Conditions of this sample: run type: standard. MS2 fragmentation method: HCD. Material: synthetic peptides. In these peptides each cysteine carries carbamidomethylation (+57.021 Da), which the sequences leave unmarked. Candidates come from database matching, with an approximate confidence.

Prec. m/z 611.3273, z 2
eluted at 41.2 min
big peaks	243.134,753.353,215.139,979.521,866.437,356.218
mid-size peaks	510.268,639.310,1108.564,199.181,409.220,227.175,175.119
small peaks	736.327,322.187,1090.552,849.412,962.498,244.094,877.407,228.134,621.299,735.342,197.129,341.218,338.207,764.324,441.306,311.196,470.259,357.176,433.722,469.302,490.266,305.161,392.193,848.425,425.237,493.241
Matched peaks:
m/z 175.119: y1+
m/z 322.187: y2+
m/z 409.220: y3+
m/z 510.268: y4+
m/z 639.310: y5+
m/z 753.353: y6+
m/z 866.437: y7+
m/z 433.722: y7++
m/z 979.521: y8+
m/z 490.266: y8++
m/z 1108.564: y9+
m/z 243.134: b2+
m/z 356.218: b3+
m/z 469.302: b4+
m/z 305.161: y2-NH3+
m/z 392.193: y3-NH3+
m/z 493.241: y4-NH3+
m/z 621.299: y5-H2O+
m/z 735.342: y6-H2O+
m/z 736.327: y6-NH3+
m/z 848.425: y7-H2O+
m/z 849.412: y7-NH3+
m/z 962.498: y8-NH3+
m/z 1090.552: y9-H2O+
m/z 338.207: b3-H2O+
m/z 215.139: a2+
m/z 441.306: a4+
m/z 199.181: int. LL-CO
m/z 227.175: int. LL
m/z 228.134: int. LN
m/z 244.094: int. NE
m/z 341.218: int. LLN
m/z 357.176: int. LNE
m/z 470.259: int. ELLN
Peptide candidates: {"IELLNETSFR": "almost certain, 99%"}
Modified residues: none
Calculated mass: 1220.6401 Da
Bond coverage: 9 of 9
Order taken from the database: none